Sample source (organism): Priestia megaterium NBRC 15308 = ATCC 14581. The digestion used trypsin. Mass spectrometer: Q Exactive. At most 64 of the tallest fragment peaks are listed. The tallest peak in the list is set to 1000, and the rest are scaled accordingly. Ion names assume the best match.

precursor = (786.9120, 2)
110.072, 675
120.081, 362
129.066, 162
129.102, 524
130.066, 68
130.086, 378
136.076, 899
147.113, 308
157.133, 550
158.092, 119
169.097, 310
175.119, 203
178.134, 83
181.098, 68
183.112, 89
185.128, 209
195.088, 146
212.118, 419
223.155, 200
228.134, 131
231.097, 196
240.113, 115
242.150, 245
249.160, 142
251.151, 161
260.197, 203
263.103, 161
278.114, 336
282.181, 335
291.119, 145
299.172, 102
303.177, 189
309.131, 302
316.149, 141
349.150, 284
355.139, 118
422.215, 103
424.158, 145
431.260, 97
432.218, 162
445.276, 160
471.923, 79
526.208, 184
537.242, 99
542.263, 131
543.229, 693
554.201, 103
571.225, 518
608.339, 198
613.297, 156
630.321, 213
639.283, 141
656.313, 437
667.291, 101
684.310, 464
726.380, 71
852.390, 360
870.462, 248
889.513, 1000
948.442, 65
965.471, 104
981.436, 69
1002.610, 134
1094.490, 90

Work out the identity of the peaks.
- y1 +K, 147.11
- y2 +L, 260.20
- y4 +NA, 445.28
- y5 +Y, 608.34
- y8 +PAI, 889.51
- b2 +FD, 263.10
- b5 +NGH, 571.23
- b6 +L, 684.31
- y1-H2O, 129.10
- y1-NH3, 130.09
- b5-NH3, 554.20
- a3, 349.15
- a5, 543.23
- a6, 656.31
- int. AI-CO, 157.13
- int. PA, 169.10
- int. AI, 185.13
- int. GH, 195.09
- int. HL-CO, 223.16
- int. HL, 251.15
- int. YN, 278.11
- int. LPA, 282.18
- int. NAL, 299.17
- int. NGH, 309.13
- int. NGHL, 422.22
- int. DNGH, 424.16
- int. PAIYNA, 630.32
- imm H, 110.07
- imm F, 120.08
- imm Y, 136.08

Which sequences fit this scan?
FDNGHLPAIYNALK (confidence 99%)

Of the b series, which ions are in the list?
b2, b5 and b6.

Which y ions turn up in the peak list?
y1, y2, y4, y5 and y8.

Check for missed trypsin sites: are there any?
Missed sites: 0.

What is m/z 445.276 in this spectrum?
Identity of m/z 445.276: y4 - the last 4 residues (NALK), charge 1+.